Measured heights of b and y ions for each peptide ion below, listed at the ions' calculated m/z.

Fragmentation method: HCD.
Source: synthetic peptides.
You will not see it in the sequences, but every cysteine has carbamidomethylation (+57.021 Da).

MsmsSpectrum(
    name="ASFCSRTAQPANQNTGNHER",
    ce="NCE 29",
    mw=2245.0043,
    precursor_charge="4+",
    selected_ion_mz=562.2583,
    mz_values=[159.076, 175.119, 304.162, 405.682, 413.194, 414.191, 441.220, 505.230, 535.242, 553.756, 555.263, 570.761, 589.275, 594.286, 612.285, 619.287, 647.630, 648.291, 691.305, 696.652, 713.333, 725.663, 810.356, 827.375, 881.393, 955.434, 1009.452, 1069.477, 1237.567],
    intensity_values=[18, 8, 6, 5, 25, 5, 5, 5, 22, 14, 4, 13, 4, 25, 25, 100, 39, 20, 18, 31, 16, 16, 9, 23, 13, 8, 10, 15, 4],
    annotation=["b2+", "y1+", "y2+", "b7++", "y11+++", "y7++", "y3+", "b9++", "y9++", "b10++", "y4+", "y10++", "b11++", "y16+++", "y5+", "y11++", "y17+++", "b18+++", "b19+++", "y18+++", "y6+", "y19+++", "b7+", "y7+", "b8+", "y8+", "b9+", "y9+", "y11+"]
)

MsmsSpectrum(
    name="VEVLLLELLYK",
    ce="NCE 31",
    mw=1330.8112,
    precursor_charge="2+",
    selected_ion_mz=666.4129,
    mz_values=[147.113, 229.118, 310.176, 328.187, 423.260, 441.271, 536.344, 665.387, 778.471, 796.482, 891.555, 909.566, 1004.639, 1103.708, 1232.750],
    intensity_values=[5, 100, 18, 38, 10, 8, 12, 18, 37, 2, 46, 1, 35, 32, 5],
    annotation=["y1+", "b2+", "y2+", "b3+", "y3+", "b4+", "y4+", "y5+", "y6+", "b7+", "y7+", "b8+", "y8+", "y9+", "y10+"]
)

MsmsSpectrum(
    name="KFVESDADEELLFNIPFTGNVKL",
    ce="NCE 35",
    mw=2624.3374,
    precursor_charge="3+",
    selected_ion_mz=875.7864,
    mz_values=[132.102, 260.197, 276.171, 359.265, 375.239, 438.253, 446.706, 473.308, 504.282, 511.227, 530.330, 575.749, 591.314, 631.377, 688.833, 706.341, 777.378, 778.446, 875.499, 875.930, 892.405, 988.583, 1021.447, 1102.625, 1150.490, 1249.694, 1263.574, 1362.778, 1376.658],
    intensity_values=[3, 17, 3, 2, 3, 9, 1, 3, 6, 4, 7, 12, 2, 14, 1, 5, 6, 6, 100, 4, 14, 7, 13, 7, 38, 5, 24, 2, 8],
    annotation=["y1+", "y2+", "b2+", "y3+", "b3+", "y8++", "b8++", "y4+", "b4+", "b9++", "y5+", "b10++", "b5+", "y6+", "b12++", "b6+", "b7+", "y7+", "y8+", "b15++", "b8+", "y9+", "b9+", "y10+", "b10+", "y11+", "b11+", "y12+", "b12+"]
)

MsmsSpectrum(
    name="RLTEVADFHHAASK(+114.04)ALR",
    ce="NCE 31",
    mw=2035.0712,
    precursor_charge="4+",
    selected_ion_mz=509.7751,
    mz_values=[175.119, 250.645, 270.192, 288.203, 300.179, 301.193, 335.698, 344.709, 359.240, 371.240, 380.227, 402.872, 417.895, 426.551, 450.230, 479.916, 484.275, 500.283, 512.939, 535.275, 552.805, 559.953, 583.632, 599.351, 601.378, 603.804, 626.339, 627.331, 639.323, 670.388, 674.841, 683.852, 688.410, 718.357, 719.371, 768.905, 785.415, 830.484, 833.426, 932.484, 967.543, 1069.542],
    intensity_values=[12, 2, 4, 8, 1, 2, 1, 3, 20, 12, 2, 2, 5, 2, 3, 10, 16, 100, 3, 6, 19, 1, 1, 41, 6, 12, 21, 7, 11, 8, 11, 46, 13, 6, 62, 11, 20, 15, 1, 3, 14, 4],
    annotation=["y1+", "b4++", "b2+", "y2+", "b5++", "y4++", "b6++", "y5++", "y3+", "b3+", "y6++", "b10+++", "y10+++", "b11+++", "b12+++", "y12+++", "y8++", "b4+", "y13+++", "b9++", "y9++", "b14+++", "b15+++", "b5+", "y4+", "b10++", "y10++", "y16+++", "b11++", "b6+", "b12++", "y11++", "y5+", "b13++", "y12++", "y13++", "b7+", "y7+", "y14++", "b8+", "y8+", "b9+"]
)

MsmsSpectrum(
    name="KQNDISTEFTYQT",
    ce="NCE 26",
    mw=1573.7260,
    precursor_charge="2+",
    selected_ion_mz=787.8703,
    mz_values=[120.066, 248.124, 257.161, 371.204, 411.187, 458.722, 486.231, 512.235, 532.256, 582.780, 599.315, 659.304, 664.312, 686.347, 728.341, 889.394, 916.437, 976.426, 1063.505, 1164.553, 1327.616],
    intensity_values=[7, 100, 4, 5, 30, 8, 18, 12, 11, 37, 60, 12, 8, 20, 9, 2, 49, 3, 51, 71, 22],
    annotation=["y1+", "y2+", "b2+", "b3+", "y3+", "b8++", "b4+", "y4+", "b9++", "b10++", "b5+", "y5+", "b11++", "b6+", "b12++", "y7+", "b8+", "y8+", "b9+", "b10+", "b11+"]
)

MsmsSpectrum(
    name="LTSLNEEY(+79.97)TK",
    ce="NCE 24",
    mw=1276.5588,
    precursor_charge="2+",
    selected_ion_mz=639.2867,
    mz_values=[147.113, 215.139, 248.160, 302.171, 415.255, 432.163, 488.705, 491.190, 529.298, 532.221, 582.745, 620.233, 658.341, 749.275, 787.383, 863.318, 976.402, 1030.413, 1063.434, 1131.461, 1164.482],
    intensity_values=[3, 49, 6, 7, 5, 3, 4, 10, 4, 29, 28, 16, 3, 16, 1, 59, 20, 2, 100, 1, 15],
    annotation=["y1+", "b2+", "y2+", "b3+", "b4+", "y6++", "y7++", "y3+", "b5+", "y8++", "y9++", "y4+", "b6+", "y5+", "b7+", "y6+", "y7+", "b8+", "y8+", "b9+", "y9+"]
)

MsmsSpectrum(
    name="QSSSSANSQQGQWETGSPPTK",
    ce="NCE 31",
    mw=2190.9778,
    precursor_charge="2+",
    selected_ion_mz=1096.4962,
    mz_values=[147.113, 216.098, 248.160, 303.130, 345.213, 390.162, 442.266, 477.194, 529.298, 548.231, 586.320, 662.274, 687.367, 749.306, 816.410, 877.365, 1002.489, 1062.445, 1130.548, 1187.569, 1315.628, 1443.686, 1530.718, 1644.761, 1750.726, 1802.830],
    intensity_values=[2, 5, 1, 2, 10, 2, 100, 1, 7, 1, 12, 3, 20, 2, 12, 2, 15, 1, 4, 22, 11, 5, 9, 6, 1, 2],
    annotation=["y1+", "b2+", "y2+", "b3+", "y3+", "b4+", "y4+", "b5+", "y5+", "b6+", "y6+", "b7+", "y7+", "b8+", "y8+", "b9+", "y9+", "b11+", "y10+", "y11+", "y12+", "y13+", "y14+", "y15+", "b17+", "y17+"]
)

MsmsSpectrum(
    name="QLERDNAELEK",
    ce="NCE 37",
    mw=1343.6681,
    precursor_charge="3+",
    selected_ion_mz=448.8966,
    mz_values=[147.113, 276.155, 389.239, 487.749, 518.282, 527.294, 535.267, 552.270, 589.319, 599.789, 608.812, 642.321, 703.362, 827.401, 956.443],
    intensity_values=[100, 50, 48, 8, 22, 5, 3, 12, 14, 2, 6, 8, 3, 3, 6],
    annotation=["y1+", "y2+", "y3+", "y8++", "y4+", "b4+", "b9++", "y9++", "y5+", "b10++", "y10++", "b5+", "y6+", "b7+", "b8+"]
)

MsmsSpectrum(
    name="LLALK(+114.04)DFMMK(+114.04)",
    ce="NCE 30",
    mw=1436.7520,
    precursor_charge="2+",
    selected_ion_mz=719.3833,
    mz_values=[227.175, 261.156, 298.213, 392.196, 411.297, 514.239, 523.237, 570.781, 606.299, 653.434, 662.841, 670.305, 768.461, 785.332, 1027.470, 1046.570, 1140.554, 1177.611, 1211.591, 1324.675],
    intensity_values=[89, 100, 58, 88, 6, 5, 20, 6, 12, 10, 13, 17, 4, 23, 51, 13, 21, 11, 55, 4],
    annotation=["b2+", "y1+", "b3+", "y2+", "b4+", "y6++", "y3+", "y7++", "y8++", "b5+", "y9++", "y4+", "b6+", "y5+", "y6+", "b8+", "y7+", "b9+", "y8+", "y9+"]
)

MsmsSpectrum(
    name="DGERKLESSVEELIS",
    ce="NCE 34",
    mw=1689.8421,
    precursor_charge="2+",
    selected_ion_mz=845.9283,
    mz_values=[106.050, 219.134, 302.098, 414.714, 458.199, 501.746, 551.280, 586.294, 615.802, 680.323, 699.378, 736.865, 793.407, 828.421, 915.453, 1002.485, 1101.553, 1230.596, 1359.639, 1472.723],
    intensity_values=[4, 15, 4, 3, 4, 8, 15, 8, 33, 100, 13, 45, 6, 30, 6, 6, 14, 11, 10, 6],
    annotation=["y1+", "y2+", "b3+", "b7++", "b4+", "b9++", "b10++", "b5+", "b11++", "b12++", "b6+", "b13++", "b14++", "b7+", "b8+", "b9+", "b10+", "b11+", "b12+", "b13+"]
)